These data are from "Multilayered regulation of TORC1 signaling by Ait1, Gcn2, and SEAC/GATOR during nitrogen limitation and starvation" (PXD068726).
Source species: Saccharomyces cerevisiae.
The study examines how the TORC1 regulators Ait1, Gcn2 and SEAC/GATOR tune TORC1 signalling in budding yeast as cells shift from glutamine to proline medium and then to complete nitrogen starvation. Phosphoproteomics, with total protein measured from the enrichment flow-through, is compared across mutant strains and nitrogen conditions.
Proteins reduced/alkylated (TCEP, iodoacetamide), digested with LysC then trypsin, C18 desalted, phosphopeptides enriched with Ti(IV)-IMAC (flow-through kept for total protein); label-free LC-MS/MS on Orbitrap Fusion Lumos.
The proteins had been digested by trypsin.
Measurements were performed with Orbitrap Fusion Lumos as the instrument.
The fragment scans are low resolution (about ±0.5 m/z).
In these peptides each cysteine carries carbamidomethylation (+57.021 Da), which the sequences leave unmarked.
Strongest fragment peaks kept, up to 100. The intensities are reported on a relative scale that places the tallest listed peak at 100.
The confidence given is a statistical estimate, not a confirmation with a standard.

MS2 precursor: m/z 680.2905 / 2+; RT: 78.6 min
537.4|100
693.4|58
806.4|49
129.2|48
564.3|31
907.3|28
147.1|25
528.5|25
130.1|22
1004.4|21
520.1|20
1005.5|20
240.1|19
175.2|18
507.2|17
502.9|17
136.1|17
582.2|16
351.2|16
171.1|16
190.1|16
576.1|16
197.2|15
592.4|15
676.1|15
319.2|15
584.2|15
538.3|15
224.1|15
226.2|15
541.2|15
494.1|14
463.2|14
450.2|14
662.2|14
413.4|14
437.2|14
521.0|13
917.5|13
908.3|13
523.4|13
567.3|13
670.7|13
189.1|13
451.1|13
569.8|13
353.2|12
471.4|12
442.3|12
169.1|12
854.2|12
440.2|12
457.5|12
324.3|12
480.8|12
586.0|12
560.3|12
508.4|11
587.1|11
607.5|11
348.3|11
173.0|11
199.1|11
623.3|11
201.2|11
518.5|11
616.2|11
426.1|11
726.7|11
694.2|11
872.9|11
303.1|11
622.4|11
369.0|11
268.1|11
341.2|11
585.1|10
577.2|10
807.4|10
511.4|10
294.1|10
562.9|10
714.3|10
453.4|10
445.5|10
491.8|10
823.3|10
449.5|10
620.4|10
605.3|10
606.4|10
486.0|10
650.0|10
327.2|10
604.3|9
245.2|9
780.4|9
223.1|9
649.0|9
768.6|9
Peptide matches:
  STS[Phospho]PTLENMGSR - near certain
Modifications: phosphorylation on S3; Formula: C50H87N16O24PS; Cleavages seen: 9 of 11; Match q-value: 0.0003; Protein: Negative regulator of RAS-cAMP pathway (MKS1, P34072); Taxon: Saccharomyces cerevisiae
Explained peaks: b2-H2O at 171.1, y1 at 175.2, b2 at 189.1, y3 at 319.2, y4 at 450.2, y10-H3PO4 2+ at 537.4, y5 at 564.3, y6 at 693.4, y6 M+1 at 694.2, y7 at 806.4, y7 M+1 at 807.4, y8 at 907.3, y8 M+1 at 908.3, y9 at 1004.4